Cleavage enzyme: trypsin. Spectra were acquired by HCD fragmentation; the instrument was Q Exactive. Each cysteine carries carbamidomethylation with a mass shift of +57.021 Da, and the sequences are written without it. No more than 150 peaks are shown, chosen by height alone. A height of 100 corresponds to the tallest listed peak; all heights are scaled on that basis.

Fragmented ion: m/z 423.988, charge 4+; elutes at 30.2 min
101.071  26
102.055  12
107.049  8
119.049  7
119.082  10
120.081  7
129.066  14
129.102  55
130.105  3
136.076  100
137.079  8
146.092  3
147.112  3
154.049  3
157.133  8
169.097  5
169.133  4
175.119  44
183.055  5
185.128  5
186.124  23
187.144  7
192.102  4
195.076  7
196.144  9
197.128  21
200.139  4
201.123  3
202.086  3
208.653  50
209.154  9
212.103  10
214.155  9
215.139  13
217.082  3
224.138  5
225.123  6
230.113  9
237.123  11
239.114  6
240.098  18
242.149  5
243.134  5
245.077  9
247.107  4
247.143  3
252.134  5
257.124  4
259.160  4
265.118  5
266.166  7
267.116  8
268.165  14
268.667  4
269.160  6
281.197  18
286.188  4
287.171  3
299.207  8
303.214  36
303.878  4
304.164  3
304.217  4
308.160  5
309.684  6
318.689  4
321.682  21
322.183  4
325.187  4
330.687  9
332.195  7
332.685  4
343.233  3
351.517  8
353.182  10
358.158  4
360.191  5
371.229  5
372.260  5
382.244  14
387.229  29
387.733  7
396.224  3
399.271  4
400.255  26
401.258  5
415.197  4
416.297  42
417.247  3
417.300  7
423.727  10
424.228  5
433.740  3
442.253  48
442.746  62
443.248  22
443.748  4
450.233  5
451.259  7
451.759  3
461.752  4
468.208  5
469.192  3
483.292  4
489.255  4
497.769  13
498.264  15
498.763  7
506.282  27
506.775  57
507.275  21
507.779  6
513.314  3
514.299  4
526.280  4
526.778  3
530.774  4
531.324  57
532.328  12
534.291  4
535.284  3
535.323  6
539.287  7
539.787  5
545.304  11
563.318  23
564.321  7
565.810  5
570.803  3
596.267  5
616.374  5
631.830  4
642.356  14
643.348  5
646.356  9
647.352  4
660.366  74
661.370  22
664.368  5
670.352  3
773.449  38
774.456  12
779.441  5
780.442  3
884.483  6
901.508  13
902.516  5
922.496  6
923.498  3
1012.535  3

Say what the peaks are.
y1 +R	175.119
y2 +K	303.214
y3 +L	416.297
y3(2+)	208.653
y4 +D	531.324
y4(2+)	266.166
y5 +E	660.366
y5(2+)	330.687
y6 +L	773.449
y6(2+)	387.229
y7 +Q	901.508
y7(2+)	451.259
y9(2+) +TQ	565.810
b2 +GK	186.124
b3 +L	299.207
b4 +T	400.255
b5 +Y	563.318
b6 +T	664.368
b6(2+)	332.685
y2-17	286.188
y3-17	399.271
y3-17(2+)	200.139
y4-18	513.314
y4-17	514.299
y5-18	642.356
y5-18(2+)	321.682
y7-17	884.483
y7-18(2+)	442.253
y7-17(2+)	442.746
y8-17	1012.535
y8-18(2+)	506.282
y8-17(2+)	506.775
b2-17	169.097
b3-18	281.197
b4-18	382.244
b5-18	545.304
b6-18	646.356
a4	372.260
a5	535.323
internal LT-28	187.144
internal LT-18	197.128
internal TQ-18	212.103
internal QL-28	214.155
internal LT	215.139
internal ED-28	217.082
internal LE-18	225.123
internal TQ	230.113
internal TY-28	237.123
internal QL	242.149
internal LE	243.134
internal ED	245.077
internal TY-18	247.107
internal QQ	257.124
internal TY	265.118
internal KLT	343.233
internal LED	358.158
Q immonium	101.071
E immonium	102.055
Y immonium	136.076
Y immonium isotope	137.079
y3(2+) isotope	209.154
y2 isotope	304.217
y5-18(2+) isotope	322.183
y6(2+) isotope	387.733
b4 isotope	401.258
y3 isotope	417.300
y7-17(2+) isotope	443.248
y7-17(2+) 2nd isotope	443.748
y7(2+) isotope	451.759
y8-17(2+) isotope	507.275
y8-17(2+) 2nd isotope	507.779
y4 isotope	532.328
b5 isotope	564.321
y5 isotope	661.370
y6 isotope	774.456
y7 isotope	902.516

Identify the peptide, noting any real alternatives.
GKLTYTQQLEDLKR (high, 99%)

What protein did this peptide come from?
Myosin-7 (MYH7, P12883), residues 1304 to 1317.

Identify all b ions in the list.
b2, b3, b4, b5 and b6.